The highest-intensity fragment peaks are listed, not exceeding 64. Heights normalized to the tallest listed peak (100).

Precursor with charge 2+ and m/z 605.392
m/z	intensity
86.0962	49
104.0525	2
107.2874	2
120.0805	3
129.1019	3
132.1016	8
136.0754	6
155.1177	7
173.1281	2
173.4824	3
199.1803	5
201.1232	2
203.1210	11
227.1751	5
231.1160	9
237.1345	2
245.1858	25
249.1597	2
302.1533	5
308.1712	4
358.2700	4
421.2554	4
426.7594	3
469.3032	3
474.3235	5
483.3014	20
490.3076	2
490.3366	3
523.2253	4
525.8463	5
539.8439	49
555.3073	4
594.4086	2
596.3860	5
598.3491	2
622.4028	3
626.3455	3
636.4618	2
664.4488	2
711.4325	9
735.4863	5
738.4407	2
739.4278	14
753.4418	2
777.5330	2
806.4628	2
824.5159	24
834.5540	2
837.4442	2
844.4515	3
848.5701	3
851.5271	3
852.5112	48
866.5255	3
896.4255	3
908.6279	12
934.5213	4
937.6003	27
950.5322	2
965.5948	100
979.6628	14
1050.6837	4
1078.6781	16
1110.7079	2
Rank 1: VMAPRALLLLL (confidence 99%)
Calculated mass: 1208.7679 Da | Share of listed intensity explained: 82% | Bonds covered: 9 of 10 | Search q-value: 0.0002 | Protein's organism: Homo sapiens | Order not shown by the fragments: P4-R5
Ion assignments:
86.0962  immonium L/I
104.0525  immonium M
132.1016  y1
203.1210  a2
227.1751  y2-18
231.1160  b2
245.1858  y2
302.1533  b3
358.2700  y3
426.7594  b8^2
483.3014  b9^2
490.3366  y9^2
539.8439  b10^2
555.3073  b5
596.3860  p-18^2
598.3491  a6
626.3455  b6
664.4488  internal-PRALLL
711.4325  a7
739.4278  b7
824.5159  a8
852.5112  b8
908.6279  y8
937.6003  a9
965.5948  b9
979.6628  y9
1050.6837  a10
1078.6781  b10
1110.7079  y10

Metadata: The sample derives from Homo sapiens. Sample conditions: run type: fraction series; strain: SK-N-MC expressing HLA-A*02:01; material: cells; health: Ewing sarcoma; treatment: interferon gamma; dose: 100 IU/mL; time: 24 h; extract: HLA class I peptides (bb7.2 immunoprecipitation); fraction: 9. Measurement was carried out with no protease digestion. MS2 spectra: HCD, acquired on Orbitrap Fusion.